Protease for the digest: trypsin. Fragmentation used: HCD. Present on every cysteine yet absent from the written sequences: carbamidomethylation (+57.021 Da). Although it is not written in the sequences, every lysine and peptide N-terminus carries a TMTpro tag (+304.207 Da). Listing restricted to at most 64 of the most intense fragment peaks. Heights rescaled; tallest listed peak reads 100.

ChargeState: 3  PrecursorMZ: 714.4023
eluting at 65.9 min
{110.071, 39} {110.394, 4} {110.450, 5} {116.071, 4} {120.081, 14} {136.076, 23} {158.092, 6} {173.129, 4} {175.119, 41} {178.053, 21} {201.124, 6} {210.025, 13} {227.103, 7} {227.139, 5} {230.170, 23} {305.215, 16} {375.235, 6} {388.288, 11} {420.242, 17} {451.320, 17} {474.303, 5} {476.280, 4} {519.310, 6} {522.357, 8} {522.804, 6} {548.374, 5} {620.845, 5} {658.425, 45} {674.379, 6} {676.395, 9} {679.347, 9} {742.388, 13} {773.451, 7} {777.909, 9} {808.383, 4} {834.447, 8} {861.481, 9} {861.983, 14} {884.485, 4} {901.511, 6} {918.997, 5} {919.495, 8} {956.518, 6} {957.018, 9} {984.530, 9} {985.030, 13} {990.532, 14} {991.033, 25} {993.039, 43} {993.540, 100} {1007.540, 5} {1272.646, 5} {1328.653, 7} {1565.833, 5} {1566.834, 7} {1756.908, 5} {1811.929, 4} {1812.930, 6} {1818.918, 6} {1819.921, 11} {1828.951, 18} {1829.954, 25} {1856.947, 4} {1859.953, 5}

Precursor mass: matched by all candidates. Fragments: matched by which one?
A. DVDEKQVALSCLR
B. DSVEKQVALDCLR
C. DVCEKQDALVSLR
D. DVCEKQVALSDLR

It's C: DVCEKQDALVSLR. Looking at matched b and y ions, we get 4 for A, 3 for B, 15 for C and 10 for D.

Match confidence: almost certain
Identified fragments:
175.119 → y1
375.235 → y3
474.303 → y4
658.425 → y6
773.451 → y7
901.511 → y8
861.481 → y12++
420.242 → b1
519.310 → b2
679.347 → b3
808.383 → b4
620.845 → b5++
742.388 → b7++
777.909 → b8++
834.447 → b9++
158.092 → y1-NH3
884.485 → y8-NH3
676.395 → internal KQD
305.215 → cleaved tag
861.983 → y12++ isotope